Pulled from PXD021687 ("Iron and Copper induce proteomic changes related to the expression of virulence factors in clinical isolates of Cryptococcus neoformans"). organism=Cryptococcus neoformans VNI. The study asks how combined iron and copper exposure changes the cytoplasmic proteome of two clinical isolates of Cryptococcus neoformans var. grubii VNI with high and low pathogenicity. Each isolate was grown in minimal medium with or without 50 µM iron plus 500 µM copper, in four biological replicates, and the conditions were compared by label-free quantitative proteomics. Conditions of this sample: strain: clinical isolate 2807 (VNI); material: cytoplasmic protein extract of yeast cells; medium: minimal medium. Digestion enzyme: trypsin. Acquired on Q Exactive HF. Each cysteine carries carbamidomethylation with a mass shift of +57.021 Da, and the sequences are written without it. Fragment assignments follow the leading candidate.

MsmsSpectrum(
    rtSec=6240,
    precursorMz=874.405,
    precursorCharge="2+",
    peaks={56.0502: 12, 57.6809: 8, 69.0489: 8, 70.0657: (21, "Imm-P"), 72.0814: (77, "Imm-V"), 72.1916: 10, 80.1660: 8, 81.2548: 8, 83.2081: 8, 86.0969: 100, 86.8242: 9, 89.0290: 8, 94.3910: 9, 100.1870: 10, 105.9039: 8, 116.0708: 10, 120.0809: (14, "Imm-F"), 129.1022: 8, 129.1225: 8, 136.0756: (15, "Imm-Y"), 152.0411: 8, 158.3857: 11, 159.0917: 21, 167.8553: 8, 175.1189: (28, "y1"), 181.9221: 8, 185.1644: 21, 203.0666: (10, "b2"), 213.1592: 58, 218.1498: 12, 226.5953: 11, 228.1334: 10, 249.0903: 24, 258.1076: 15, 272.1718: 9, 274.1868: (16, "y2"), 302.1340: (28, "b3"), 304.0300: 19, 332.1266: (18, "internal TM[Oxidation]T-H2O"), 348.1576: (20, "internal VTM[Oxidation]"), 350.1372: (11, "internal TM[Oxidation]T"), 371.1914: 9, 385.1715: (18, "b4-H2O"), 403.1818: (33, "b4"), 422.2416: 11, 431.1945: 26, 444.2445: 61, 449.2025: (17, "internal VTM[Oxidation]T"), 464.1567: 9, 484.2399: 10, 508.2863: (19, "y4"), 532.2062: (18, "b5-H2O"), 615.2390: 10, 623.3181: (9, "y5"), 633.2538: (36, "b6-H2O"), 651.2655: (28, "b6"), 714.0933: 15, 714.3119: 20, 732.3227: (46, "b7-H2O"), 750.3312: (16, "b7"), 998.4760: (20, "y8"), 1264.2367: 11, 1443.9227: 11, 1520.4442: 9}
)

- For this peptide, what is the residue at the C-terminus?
  R, arginine.

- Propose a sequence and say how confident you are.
  SDVTM[Oxidation]TVPFMDAYVR
Assignment confidence: 99%
Also possible: none in contention

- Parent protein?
  Malate synthase (CNAG_05653, J9W232), residues 295 to 309.

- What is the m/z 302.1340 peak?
  m/z 302.1340 = b3; the first 3 residues (SDV), charge 1+.